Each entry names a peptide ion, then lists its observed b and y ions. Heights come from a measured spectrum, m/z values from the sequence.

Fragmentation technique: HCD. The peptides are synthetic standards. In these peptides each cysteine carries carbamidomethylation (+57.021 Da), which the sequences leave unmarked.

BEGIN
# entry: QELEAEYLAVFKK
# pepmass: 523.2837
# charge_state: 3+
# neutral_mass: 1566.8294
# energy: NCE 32
(1197.651 m/z, 0.02) [y10]
(1068.609 m/z, 0.08) [y9]
(997.572 m/z, 0.07) [y8]
(868.529 m/z, 0.22) [y7]
(863.378 m/z, 0.07) [b7]
(720.393 m/z, 0.01) [y12²⁺]
(711.369 m/z, 0.03) [b12²⁺]
(705.466 m/z, 0.39) [y6]
(700.315 m/z, 0.15) [b6]
(655.871 m/z, 0.11) [y11²⁺]
(599.329 m/z, 0.16) [y10²⁺]
(592.382 m/z, 1.00) [y5]
(571.272 m/z, 0.06) [b5]
(534.808 m/z, 0.27) [y9²⁺]
(521.345 m/z, 0.38) [y4]
(500.235 m/z, 0.05) [b4]
(499.289 m/z, 0.06) [y8²⁺]
(434.768 m/z, 0.13) [y7²⁺]
(422.276 m/z, 0.40) [y3]
(371.193 m/z, 0.05) [b3]
(353.237 m/z, 0.09) [y6²⁺]
(296.694 m/z, 0.07) [y5²⁺]
(275.208 m/z, 0.21) [y2]
(261.176 m/z, 0.03) [y4²⁺]
(258.108 m/z, 0.08) [b2]
(147.113 m/z, 0.11) [y1]
END

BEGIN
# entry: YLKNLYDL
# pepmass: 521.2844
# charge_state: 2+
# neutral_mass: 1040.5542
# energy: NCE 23
(910.467 m/z, 0.02) [b7]
(878.498 m/z, 0.19) [y7]
(765.414 m/z, 1.00) [y6]
(637.319 m/z, 0.03) [y5]
(632.377 m/z, 0.16) [b5]
(519.293 m/z, 0.03) [b4]
(410.192 m/z, 0.06) [y3]
(405.250 m/z, 0.03) [b3]
(277.155 m/z, 0.36) [b2]
END

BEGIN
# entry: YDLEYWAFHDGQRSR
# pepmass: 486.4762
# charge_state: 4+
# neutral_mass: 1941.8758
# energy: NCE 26
(776.358 m/z, 0.63) [y12²⁺]
(711.837 m/z, 1.00) [y11²⁺]
(684.288 m/z, 0.02) [b5]
(630.305 m/z, 0.78) [y10²⁺]
(603.332 m/z, 0.07) [y5]
(593.945 m/z, 0.27) [y14³⁺]
(555.602 m/z, 0.38) [y13³⁺]
(537.265 m/z, 0.94) [y9²⁺]
(521.224 m/z, 0.06) [b4]
(517.908 m/z, 0.15) [y12³⁺]
(501.747 m/z, 0.42) [y8²⁺]
(474.894 m/z, 0.33) [y11³⁺]
(428.213 m/z, 0.19) [y7²⁺]
(420.539 m/z, 0.13) [y10³⁺]
(392.182 m/z, 0.04) [b3]
(359.683 m/z, 0.05) [y6²⁺]
(358.513 m/z, 0.06) [y9³⁺]
(334.834 m/z, 0.03) [y8³⁺]
(302.170 m/z, 0.18) [y5²⁺]
(285.811 m/z, 0.01) [y7³⁺]
(279.098 m/z, 0.36) [b2]
END

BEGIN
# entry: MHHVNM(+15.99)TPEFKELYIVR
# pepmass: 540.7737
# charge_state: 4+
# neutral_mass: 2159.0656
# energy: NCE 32
(1196.667 m/z, 0.03) [y9]
(1093.455 m/z, 0.02) [b9]
(1067.625 m/z, 0.18) [y8]
(920.556 m/z, 0.20) [y7]
(792.461 m/z, 0.68) [y6]
(766.312 m/z, 0.08) [b6]
(697.888 m/z, 0.15) [y11²⁺]
(677.016 m/z, 0.09) [y16³⁺]
(663.419 m/z, 0.51) [y5]
(647.364 m/z, 1.00) [y10²⁺]
(619.277 m/z, 0.16) [b5]
(598.837 m/z, 0.12) [y9²⁺]
(550.335 m/z, 0.66) [y4]
(547.231 m/z, 0.07) [b9²⁺]
(534.316 m/z, 0.24) [y8²⁺]
(505.234 m/z, 0.13) [b4]
(460.782 m/z, 0.10) [y7²⁺]
(434.184 m/z, 0.10) [b7²⁺]
(431.912 m/z, 0.22) [y10³⁺]
(406.166 m/z, 0.30) [b3]
(387.271 m/z, 0.39) [y3]
(383.660 m/z, 0.35) [b6²⁺]
(310.142 m/z, 0.33) [b5²⁺]
(275.671 m/z, 0.02) [y4²⁺]
(274.187 m/z, 0.17) [y2]
(269.107 m/z, 0.28) [b2]
(175.119 m/z, 0.22) [y1]
END